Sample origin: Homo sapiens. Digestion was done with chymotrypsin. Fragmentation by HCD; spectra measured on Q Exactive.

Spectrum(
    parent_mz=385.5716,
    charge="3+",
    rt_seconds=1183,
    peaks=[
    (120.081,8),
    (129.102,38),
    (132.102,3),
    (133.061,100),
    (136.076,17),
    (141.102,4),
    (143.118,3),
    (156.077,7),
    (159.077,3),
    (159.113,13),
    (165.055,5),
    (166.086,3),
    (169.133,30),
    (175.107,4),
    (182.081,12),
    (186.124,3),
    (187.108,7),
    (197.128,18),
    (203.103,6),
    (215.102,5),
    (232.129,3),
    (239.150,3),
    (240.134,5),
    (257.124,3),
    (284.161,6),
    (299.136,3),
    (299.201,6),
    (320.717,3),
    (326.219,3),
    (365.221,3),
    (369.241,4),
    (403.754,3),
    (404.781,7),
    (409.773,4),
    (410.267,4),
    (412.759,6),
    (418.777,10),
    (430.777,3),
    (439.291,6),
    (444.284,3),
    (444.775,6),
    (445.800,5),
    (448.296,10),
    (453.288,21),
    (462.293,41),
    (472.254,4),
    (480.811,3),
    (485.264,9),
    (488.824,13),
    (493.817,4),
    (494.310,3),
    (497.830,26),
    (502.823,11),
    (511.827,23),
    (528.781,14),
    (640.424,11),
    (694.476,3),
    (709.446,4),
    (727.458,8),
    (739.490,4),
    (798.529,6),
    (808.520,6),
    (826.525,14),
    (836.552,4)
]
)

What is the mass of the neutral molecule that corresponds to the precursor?
With 1.00728 as the proton mass, (m/z − 1.00728) × 3 = 1153.693 Da.

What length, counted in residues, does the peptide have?
10 residues in total.

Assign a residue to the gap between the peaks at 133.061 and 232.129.
A difference of 99.068 is observed; it matches valine (V), residue mass 99.068.

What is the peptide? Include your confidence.
QRKKVPVSVN
Conf.: 0.98
Could also be: none

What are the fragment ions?
y1 at 133.061 | y2 at 232.129 | b5 at 640.424 | b5^2 at 320.717 | b6^2 at 369.241 | b7 at 836.552 | b7^2 at 418.777 | b8^2 at 462.293 | b9^2 at 511.827 | y2-NH3 at 215.102 | b7-H2O^2 at 409.773 | b7-NH3^2 at 410.267 | b8-H2O^2 at 453.288 | b9-H2O^2 at 502.823 | int(PVS) at 284.161

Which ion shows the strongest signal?
Peak m/z 133.061 -> y1: the last residue (N), charge 1+.

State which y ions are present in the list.
y1 and y2.